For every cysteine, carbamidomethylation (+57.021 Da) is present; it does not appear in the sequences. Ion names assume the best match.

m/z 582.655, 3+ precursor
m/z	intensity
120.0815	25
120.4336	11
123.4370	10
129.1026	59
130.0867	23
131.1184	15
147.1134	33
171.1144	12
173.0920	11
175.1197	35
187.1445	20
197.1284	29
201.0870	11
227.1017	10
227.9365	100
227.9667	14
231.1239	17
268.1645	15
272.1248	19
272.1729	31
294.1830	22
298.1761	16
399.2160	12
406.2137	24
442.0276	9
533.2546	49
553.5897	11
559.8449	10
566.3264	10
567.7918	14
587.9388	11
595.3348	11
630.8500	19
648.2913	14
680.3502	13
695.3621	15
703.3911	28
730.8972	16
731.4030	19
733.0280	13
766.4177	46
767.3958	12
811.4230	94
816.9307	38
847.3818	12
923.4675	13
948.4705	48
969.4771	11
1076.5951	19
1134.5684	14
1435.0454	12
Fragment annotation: 811.42 (y6); 948.47 (y7); 766.42 (y13^2+); 816.93 (y14^2+); 175.12 (y1); 197.13 (b2-H2O); 406.21 (y6^2+); 187.14 (a2); 630.85 (y10^2+); 731.40 (y12^2+ 13C); 272.12 (int AAE); 1076.60 (y8); 730.90 (y12^2+); 695.36 (y11^2+); 268.16 (b3-H2O); 399.22 (y3); 595.33 (y9^2+)
Proposed sequence: ITAAEALKHPW(ox)ISHR
ID confidence: 70%

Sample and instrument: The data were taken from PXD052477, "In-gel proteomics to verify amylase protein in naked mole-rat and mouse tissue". Organisms in this study: Mus musculus and Heterocephalus glaber. The study asks how naked mole-rat hearts handle glycogen under anoxia and whether amylase protein is present in naked mole-rat and mouse organs. Heart, liver and brain homogenates from both species were separated by SDS-PAGE, and bands in the expected amylase size ranges were excised and analysed by proteomics to verify amylase. Digestion: trypsin. MS2 spectra: HCD, acquired on Orbitrap Exploris 480.